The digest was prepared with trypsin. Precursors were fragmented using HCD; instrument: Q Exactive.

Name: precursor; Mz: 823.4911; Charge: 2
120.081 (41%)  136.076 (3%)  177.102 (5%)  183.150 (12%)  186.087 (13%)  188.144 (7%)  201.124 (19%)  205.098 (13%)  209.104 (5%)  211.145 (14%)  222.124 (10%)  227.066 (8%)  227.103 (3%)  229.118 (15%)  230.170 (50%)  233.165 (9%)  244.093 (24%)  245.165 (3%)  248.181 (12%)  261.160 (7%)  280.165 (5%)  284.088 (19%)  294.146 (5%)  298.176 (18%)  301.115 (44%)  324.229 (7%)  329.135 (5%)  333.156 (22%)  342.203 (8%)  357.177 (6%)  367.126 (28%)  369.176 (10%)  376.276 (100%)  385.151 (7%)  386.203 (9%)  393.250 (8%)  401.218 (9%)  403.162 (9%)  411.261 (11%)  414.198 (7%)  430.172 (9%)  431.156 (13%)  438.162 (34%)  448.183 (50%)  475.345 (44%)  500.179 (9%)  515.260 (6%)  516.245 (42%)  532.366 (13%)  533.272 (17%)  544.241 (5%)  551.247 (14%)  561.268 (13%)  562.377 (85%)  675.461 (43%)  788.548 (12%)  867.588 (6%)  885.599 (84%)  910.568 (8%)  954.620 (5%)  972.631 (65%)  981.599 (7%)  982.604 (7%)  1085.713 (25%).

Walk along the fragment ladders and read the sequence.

Precursor m/z 823.4911 at 2+ works out to 1644.968 Da neutral mass.

The y ladder begins at 19.018 (water plus a proton) and is read from the C-terminus:
y1 376.276: +357.258 = K(+229.16)
y2 475.345: +99.069 = V
y3 562.377: +87.032 = S
y4 675.461: +113.084 = L/I
y5 788.548: +113.087 = L/I
y6 885.599: +97.051 = P
y7 972.631: +87.032 = S
y8 1085.713: +113.082 = L/I
The gap from the last y ion to the whole peptide (MH+) is 560.26, which corresponds to a gap of unknown composition

The b series goes from the N-terminus, and its starting value is a proton (1.007):
b2 205.098: +204.091 = a gap that fits F + G (order open)
b3 333.156: +128.058 = Q
b4 448.183: +115.027 = D
b5 561.268: +113.085 = L/I

Sequence with mass gaps: [204.091 Da]QDLLSPLLSVK[TMT6plex]. Mass does not tell L from I, so L stands for either.

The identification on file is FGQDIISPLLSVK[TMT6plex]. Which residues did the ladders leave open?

- FG: calculated 204.090, observed 204.091
The whole peptide comes to 1644.965 Da, against 1644.968 measured.

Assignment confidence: 0.99
Identified fragments: y1 (376.276), y2 (475.345), y3 (562.377), y4 (675.461), y5 (788.548), y6 (885.599), y7 (972.631), y8 (1085.713), b2 (205.098), b3 (333.156), b4 (448.183), b5 (561.268), y6-H2O (867.588), y7-H2O (954.620), b4-H2O (430.172), b4-NH3 (431.156), b5-NH3 (544.241), a2 (177.102), a5 (533.272), int. PL-CO (183.150), int. GQ (186.087), int. IS (201.124), int. PL (211.145), int. DI (229.118), int. QD (244.093), int. ISP-H2O (280.165), int. ISP (298.176), int. GQD (301.115), int. PLL (324.229), int. DII (342.203), int. QDI (357.177), int. IISP (411.261), int. GQDI (414.198), Imm-F (120.081), whole tag (230.170)